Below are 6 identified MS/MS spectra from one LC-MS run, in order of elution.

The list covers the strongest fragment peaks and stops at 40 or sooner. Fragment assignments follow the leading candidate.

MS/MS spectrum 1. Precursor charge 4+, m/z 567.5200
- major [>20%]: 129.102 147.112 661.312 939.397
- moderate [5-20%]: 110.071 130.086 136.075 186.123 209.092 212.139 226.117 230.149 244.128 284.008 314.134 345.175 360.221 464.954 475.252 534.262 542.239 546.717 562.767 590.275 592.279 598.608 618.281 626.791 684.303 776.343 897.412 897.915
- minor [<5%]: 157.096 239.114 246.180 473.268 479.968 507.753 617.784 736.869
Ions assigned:
147.11 → y_1 +K
246.18 → y_2 +V
360.22 → y_3 +N
475.25 → y_4 +D
590.28 → y_5 +D
661.31 → y_6 +A
776.34 → y_7 +D
939.40 → y_8 +Y
562.77 → y_10^2 +GK
626.79 → y_11^2 +Q
684.30 → y_12^2 +D
897.41 → y_16^2
598.61 → y_16^3
244.13 → b_2 +DK
345.18 → b_3 +T
473.27 → b_4 +K
507.75 → b_9^2
129.10 → y_1-H2O
130.09 → y_1-NH3
617.78 → y_11-H2O^2
618.28 → y_11-NH3^2
226.12 → b_2-H2O
736.87 → b_13-H2O^2
186.12 → internal GK
212.14 → internal KT-H2O
230.15 → internal KT
314.13 → internal PSE
542.24 → internal PSELD
136.08 → immonium Y
897.92 → y_16^2+i
Putative IDs:
1. DKTKPSELDQGKYDADDNVK with an M+1 precursor - fairly high
2. DKTKPSELDQ(+0.98)GKYDADDNVK - very low
Deamidation and a 13C precursor both add about 1 Da.
Modified residues: none | Calculated monoisotopic mass: 2265.0761 Da | Matched intensity: 84%

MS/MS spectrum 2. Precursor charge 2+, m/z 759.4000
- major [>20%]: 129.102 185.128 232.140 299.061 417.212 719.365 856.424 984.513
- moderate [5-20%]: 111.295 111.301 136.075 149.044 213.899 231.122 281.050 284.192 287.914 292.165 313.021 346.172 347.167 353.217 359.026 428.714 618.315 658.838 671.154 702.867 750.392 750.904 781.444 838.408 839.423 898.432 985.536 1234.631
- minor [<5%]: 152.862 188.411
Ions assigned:
232.14 → y_2 +GR
347.17 → y_3 +D
618.32 → y_6 +ATV
719.37 → y_7 +T
856.42 → y_8 +H
428.71 → y_8^2
984.51 → y_9 +K
838.41 → y_8-H2O
353.22 → b_3-H2O
781.44 → b_6-H2O
129.10 → a_1
750.39 → precursor-H2O^2
292.17 → internal YK
136.08 → immonium Y
Putative IDs:
1. (+43.01)-LTLYKHTATVDGR - fairly high
Modified residues: carbamylation on the N-terminus | Calculated monoisotopic mass: 1516.7998 Da | Matched intensity: 60%

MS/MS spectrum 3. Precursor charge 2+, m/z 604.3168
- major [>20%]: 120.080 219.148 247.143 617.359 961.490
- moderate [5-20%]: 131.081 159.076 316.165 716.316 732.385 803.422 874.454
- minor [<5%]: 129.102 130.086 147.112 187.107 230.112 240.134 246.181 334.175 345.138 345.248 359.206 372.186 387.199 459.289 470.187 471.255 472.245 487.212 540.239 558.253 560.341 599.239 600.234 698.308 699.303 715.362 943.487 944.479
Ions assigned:
147.11 → y_1 +K
246.18 → y_2 +V
345.25 → y_3 +V
459.29 → y_4 +N
560.34 → y_5 +T
617.36 → y_6 +G
732.39 → y_7 +D
803.42 → y_8 +A
874.45 → y_9 +A
961.49 → y_10 +S
247.14 → b_2 +FV
334.18 → b_3 +S
129.10 → y_1-H2O
130.09 → y_1-NH3
715.36 → y_7-NH3
943.49 → y_10-H2O
472.25 → y_10-H2O^2
316.17 → b_3-H2O
387.20 → b_4-H2O
219.15 → a_2
131.08 → internal SA-CO
159.08 → internal SA
187.11 → internal VS
230.11 → internal SAA
345.14 → internal SAAD
372.19 → internal GTNV
120.08 → immonium F
Putative IDs:
1. FVSAADGTNVVK - high
Modified residues: none | Calculated monoisotopic mass: 1206.6245 Da | Matched intensity: 92%

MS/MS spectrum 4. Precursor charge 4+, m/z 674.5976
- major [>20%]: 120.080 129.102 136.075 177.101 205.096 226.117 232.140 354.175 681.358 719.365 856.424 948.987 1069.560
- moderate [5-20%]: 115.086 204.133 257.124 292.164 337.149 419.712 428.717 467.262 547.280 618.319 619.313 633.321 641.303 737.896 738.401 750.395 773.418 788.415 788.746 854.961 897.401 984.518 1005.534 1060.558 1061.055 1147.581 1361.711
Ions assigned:
232.14 → y_2 +GR
547.28 → y_5 +TVD
618.32 → y_6 +A
719.37 → y_7 +T
856.42 → y_8 +H
428.72 → y_8^2
984.52 → y_9 +K
1147.58 → y_10 +Y
1361.71 → y_12 +TL
681.36 → y_12^2
737.90 → y_13^2 +L
773.42 → y_14^2 +A
948.99 → y_17^2 +STY
1005.53 → y_18^2 +L
1069.56 → y_19^2 +Q
788.42 → y_21^3 +PQ
205.10 → b_2 +GF
419.71 → y_8-H2O^2
1060.56 → y_19-H2O^2
1061.06 → y_19-NH3^2
177.10 → a_2
226.12 → internal QP
257.12 → internal QQ
292.16 → internal YK
354.18 → internal QPQ
467.26 → internal PQQL
120.08 → immonium F
136.08 → immonium Y
738.40 → y_13^2+i
788.75 → y_21^3+i
Putative IDs:
1. GFQPQQLSTYALTLYKHTATVDGR - high
Modified residues: none | Calculated monoisotopic mass: 2694.3766 Da | Matched intensity: 85%

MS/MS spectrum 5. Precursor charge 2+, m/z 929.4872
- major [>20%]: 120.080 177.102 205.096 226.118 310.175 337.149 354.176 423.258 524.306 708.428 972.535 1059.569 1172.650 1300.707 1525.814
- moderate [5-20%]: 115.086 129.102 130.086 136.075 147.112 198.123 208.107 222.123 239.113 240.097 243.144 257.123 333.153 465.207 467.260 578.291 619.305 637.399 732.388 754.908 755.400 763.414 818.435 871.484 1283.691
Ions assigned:
147.11 → y_1 +K
310.18 → y_2 +Y
423.26 → y_3 +L
524.31 → y_4 +T
708.43 → y_6 +AL
871.48 → y_7 +Y
972.54 → y_8 +T
1059.57 → y_9 +S
1172.65 → y_10 +L
1300.71 → y_11 +Q
1525.81 → y_13 +PQ
763.41 → y_13^2
205.10 → b_2 +GF
333.15 → b_3 +Q
129.10 → y_1-H2O
130.09 → y_1-NH3
1283.69 → y_11-NH3
818.44 → y_14-H2O^2
177.10 → a_2
198.12 → internal QP-CO
226.12 → internal QP
257.12 → internal QQ
354.18 → internal QPQ
467.26 → internal PQQL
120.08 → immonium F
136.08 → immonium Y
Putative IDs:
1. GFQPQQLSTYALTLYK - high
Modified residues: none | Calculated monoisotopic mass: 1856.9672 Da | Matched intensity: 83%

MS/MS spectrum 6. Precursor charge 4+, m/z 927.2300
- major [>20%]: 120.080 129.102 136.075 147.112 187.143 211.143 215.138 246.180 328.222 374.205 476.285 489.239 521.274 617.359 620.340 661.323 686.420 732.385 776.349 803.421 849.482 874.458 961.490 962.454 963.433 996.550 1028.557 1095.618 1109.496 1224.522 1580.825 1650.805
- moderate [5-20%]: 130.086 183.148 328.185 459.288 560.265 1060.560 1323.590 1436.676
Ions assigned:
147.11 → y_1 +K
246.18 → y_2 +V
459.29 → y_4 +NV
617.36 → y_6 +GT
732.39 → y_7 +D
803.42 → y_8 +A
874.46 → y_9 +A
961.49 → y_10 +S
1060.56 → y_11 +V
1580.83 → y_15
1028.56 → y_19^2
1650.81 → b_14
129.10 → y_1-H2O
130.09 → y_1-NH3
328.22 → y_3-NH3
183.15 → internal LP-CO
211.14 → internal LP
374.21 → internal PLY
476.29 → internal KFSL
521.27 → internal PLYF
620.34 → internal PLYFV
120.08 → immonium F
136.08 → immonium Y
Putative IDs:
1. (+42.01)-DDINVTQKSFNFAKKFSLPLYFVSAADGTNVVK - fairly high
Modified residues: acetylation on the N-terminus | Calculated monoisotopic mass: 3704.9090 Da | Matched intensity: 58%

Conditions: Origin (species): Homo sapiens. Which fragmentation method? HCD.